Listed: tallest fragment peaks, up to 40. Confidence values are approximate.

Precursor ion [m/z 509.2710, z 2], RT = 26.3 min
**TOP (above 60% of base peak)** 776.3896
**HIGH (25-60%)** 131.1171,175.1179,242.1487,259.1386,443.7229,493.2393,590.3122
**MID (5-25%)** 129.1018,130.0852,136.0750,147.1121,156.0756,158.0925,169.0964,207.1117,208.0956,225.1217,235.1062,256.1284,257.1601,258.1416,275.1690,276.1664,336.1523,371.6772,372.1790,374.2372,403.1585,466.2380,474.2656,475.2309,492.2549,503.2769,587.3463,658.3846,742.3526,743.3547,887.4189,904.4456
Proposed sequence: IQWSEVQK (prob. 0.99)
Modifications: none
Explained intensity: 46%
Bond coverage: 7 of 7
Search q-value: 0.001
Protein match: Tubulin--tyrosine ligase-like protein 12 (ttll-12, Q09512)
Location: 565-572
Taxon: Caenorhabditis elegans
Neutral mass: 1016.527 Da
Stretches of unproven order: none
Peak labels:
- y1-H2O, 129.1018
- y1-NH3, 130.0852
- y1, 147.1121
- b2-NH3, 225.1217
- b2, 242.1487
- y2-H2O, 257.1601
- y2-NH3, 258.1416
- y2, 275.1690
- y3, 374.2372
- int. WSE, 403.1585
- y7-H2O++, 443.7229
- y4, 503.2769
- y5, 590.3122
- y6, 776.3896
- y7-NH3, 887.4189
- y7, 904.4456

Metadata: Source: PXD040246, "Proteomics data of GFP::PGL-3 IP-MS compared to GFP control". Organism: Caenorhabditis elegans. Recorded for this sample: material: embryos; treatment: heat stress (26 °C); extract: GFP-Trap immunoprecipitation. Peptides were generated by digestion with trypsin. Instrument used: Orbitrap Exploris 480. Fragmentation used: HCD.